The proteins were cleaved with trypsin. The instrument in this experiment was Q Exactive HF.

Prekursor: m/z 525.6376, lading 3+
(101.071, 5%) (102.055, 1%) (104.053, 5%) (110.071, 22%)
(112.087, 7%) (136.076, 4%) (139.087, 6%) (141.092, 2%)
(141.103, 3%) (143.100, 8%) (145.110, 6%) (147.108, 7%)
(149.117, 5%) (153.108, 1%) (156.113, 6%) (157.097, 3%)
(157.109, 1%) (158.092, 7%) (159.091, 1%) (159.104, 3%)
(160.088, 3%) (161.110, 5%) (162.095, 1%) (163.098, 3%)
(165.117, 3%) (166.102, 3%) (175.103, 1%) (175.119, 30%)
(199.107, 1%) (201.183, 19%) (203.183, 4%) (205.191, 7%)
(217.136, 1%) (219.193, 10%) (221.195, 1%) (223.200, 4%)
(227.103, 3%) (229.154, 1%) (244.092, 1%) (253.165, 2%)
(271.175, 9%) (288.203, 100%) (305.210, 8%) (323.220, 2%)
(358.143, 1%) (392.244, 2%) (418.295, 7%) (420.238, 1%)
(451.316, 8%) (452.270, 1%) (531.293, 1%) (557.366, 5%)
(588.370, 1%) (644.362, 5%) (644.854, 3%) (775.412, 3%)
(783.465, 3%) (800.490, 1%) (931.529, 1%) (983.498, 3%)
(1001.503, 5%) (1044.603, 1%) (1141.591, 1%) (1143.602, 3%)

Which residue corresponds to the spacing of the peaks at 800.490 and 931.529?
Measured gap 131.039 versus residue mass 131.040: a match to methionine (M).

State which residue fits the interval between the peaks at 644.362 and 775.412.
With a residue mass of 131.040, methionine (M) matches the gap of 131.050.

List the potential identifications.
[iTRAQ8plex]-LRPEMLQDLR
Match confidence: confident, 99%

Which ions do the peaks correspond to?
{"288.203": "y2", "175.119": "y1", "271.175": "y2-NH3", "305.210": "intact tag", "112.087": "immonium R-NH3", "418.295": "b1", "158.092": "y1-NH3", "644.362": "y5", "101.071": "immonium Q", "104.053": "immonium M", "557.366": "b2-NH3", "1001.503": "y8", "775.412": "y6", "983.498": "y8-H2O", "227.103": "internal-PE", "783.465": "b4-NH3", "199.107": "internal-PE-CO", "244.092": "internal-QD", "931.529": "b5", "1044.603": "b6", "358.143": "internal-PEM", "102.055": "immonium E", "800.490": "b4", "531.293": "y4", "157.109": "y1-H2O"}

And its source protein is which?
Neuron-specific calcium-binding protein hippocalcin (A0A3Q1EBE0), residues 8 to 17.

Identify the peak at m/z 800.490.
mz=800.490; ion=b4; description=the first 4 residues (LRPE), charge 1+

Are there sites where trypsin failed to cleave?
Missed cleavages: none.